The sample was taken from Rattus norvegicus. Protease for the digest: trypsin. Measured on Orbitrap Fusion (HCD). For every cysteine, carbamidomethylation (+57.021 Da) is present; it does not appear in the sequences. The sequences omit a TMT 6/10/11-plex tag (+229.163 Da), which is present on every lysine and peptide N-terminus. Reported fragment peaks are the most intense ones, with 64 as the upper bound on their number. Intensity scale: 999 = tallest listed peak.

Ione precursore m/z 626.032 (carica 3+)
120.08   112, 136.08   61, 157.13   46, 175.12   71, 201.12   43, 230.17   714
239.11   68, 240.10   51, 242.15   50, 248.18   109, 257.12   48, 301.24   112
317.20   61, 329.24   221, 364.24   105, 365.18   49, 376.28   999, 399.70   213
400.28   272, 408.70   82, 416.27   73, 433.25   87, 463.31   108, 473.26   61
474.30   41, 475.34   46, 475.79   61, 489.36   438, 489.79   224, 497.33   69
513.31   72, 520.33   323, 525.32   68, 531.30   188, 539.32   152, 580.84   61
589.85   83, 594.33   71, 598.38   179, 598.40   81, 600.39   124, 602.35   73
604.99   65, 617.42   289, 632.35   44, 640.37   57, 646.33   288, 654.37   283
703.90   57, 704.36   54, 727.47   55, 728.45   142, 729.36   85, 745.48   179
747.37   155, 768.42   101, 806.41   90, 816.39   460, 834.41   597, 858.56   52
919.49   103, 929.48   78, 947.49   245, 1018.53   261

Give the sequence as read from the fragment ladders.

Neutral precursor mass: 1875.074 Da, from m/z 626.032 at charge 3+.

y series, C-terminal residue first, counted from water plus a proton (19.018):
y1 376.28: +357.26 = K(+229.16)
y2 489.36: +113.08 = L/I
y3 617.42: +128.06 = Q
y4 745.48: +128.06 = Q
y5 858.56: +113.08 = L/I
How far from the last y ion to MH+? 1017.52 = an unresolved gap

For the b series, read from the N-terminus and start from a proton (1.007):
b1 317.20: +316.19 = S with the terminal +229.16
b2 416.27: +99.07 = V
b3 531.30: +115.03 = D
b4 646.33: +115.03 = D
b5 747.37: +101.04 = T
b6 834.41: +87.04 = S
b7 947.49: +113.08 = L/I
b8 1018.53: +71.04 = A

Record: peptide SVDDTSLAIQQIK, matched; mass 1875.072 Da, calculated. The steps do not tell L from I, so the letters chosen there are not shown by the ladders.

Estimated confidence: confident, 99%
Annotation: 376.28 y1 +K | 489.36 y2 +I | 617.42 y3 +Q | 745.48 y4 +Q | 858.56 y5 +I | 317.20 b1 +S | 416.27 b2 +V | 531.30 b3 +D | 646.33 b4 +D | 747.37 b5 +T | 834.41 b6 +S | 947.49 b7 +L | 1018.53 b8 +A | 600.39 y3-NH3 | 727.47 y4-H2O | 728.45 y4-NH3 | 729.36 b5-H2O | 816.39 b6-H2O | 929.48 b7-H2O | 806.41 a6 | 919.49 a7 | 201.12 SL internal | 242.15 IQ internal | 257.12 QQ internal | 230.17 tag ion